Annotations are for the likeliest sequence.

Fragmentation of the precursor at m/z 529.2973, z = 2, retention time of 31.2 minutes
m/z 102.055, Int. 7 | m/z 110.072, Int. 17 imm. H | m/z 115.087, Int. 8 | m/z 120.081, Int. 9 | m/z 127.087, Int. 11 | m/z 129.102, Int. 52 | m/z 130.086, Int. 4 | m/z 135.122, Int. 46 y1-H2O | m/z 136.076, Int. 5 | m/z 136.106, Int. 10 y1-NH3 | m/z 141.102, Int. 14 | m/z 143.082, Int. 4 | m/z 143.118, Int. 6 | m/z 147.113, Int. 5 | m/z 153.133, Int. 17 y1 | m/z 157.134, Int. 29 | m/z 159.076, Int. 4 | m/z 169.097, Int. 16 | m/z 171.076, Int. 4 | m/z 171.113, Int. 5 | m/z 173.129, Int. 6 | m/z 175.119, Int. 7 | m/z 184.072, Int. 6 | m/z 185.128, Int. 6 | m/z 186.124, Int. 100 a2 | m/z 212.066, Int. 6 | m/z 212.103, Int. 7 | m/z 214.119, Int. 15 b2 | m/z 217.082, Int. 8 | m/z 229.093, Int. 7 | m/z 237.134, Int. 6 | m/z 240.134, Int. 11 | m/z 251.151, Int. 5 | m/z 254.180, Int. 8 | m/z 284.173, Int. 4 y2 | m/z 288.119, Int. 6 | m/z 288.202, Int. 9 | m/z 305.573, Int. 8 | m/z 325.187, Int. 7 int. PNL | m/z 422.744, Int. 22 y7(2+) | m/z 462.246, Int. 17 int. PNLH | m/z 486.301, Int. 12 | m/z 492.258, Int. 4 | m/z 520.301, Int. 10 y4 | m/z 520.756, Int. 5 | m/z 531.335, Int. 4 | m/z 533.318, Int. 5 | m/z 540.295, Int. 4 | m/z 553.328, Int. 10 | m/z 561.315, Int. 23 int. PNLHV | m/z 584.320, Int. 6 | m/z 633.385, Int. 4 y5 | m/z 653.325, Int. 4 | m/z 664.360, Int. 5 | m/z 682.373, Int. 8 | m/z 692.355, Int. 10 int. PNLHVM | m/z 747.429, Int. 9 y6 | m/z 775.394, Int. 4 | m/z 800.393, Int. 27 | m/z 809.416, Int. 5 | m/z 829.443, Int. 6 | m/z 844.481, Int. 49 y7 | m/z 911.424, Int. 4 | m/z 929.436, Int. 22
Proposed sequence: NVPNLHVMK[+6.0201]
Confidence: firm
Not ruled out: n/a
Mods: a heavy SILAC label on K9 | Calculated monoisotopic mass: 1056.5846 Da | Error: -4.3 ppm | Explained intensity: 46% | Precursor neutral mass: 1056.580 Da | Residues whose order the peaks leave open: N1-V2, H6-V7

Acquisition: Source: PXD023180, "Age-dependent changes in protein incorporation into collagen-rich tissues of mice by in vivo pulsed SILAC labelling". Sample from Mus musculus. Male mice were fed a heavy-lysine SILAC diet for 3-week pulses at different ages (weaning to 7 weeks, with or without a 3-week light chase; 12–15 weeks; 42–45 weeks). The study measured new protein incorporation into cartilage, bone, skin and plasma to follow proteome turnover during skeletal growth and ageing. Recorded for this sample: treatment: pulsed SILAC heavy lysine diet. Cleaved with trypsin. Spectra were acquired by HCD fragmentation.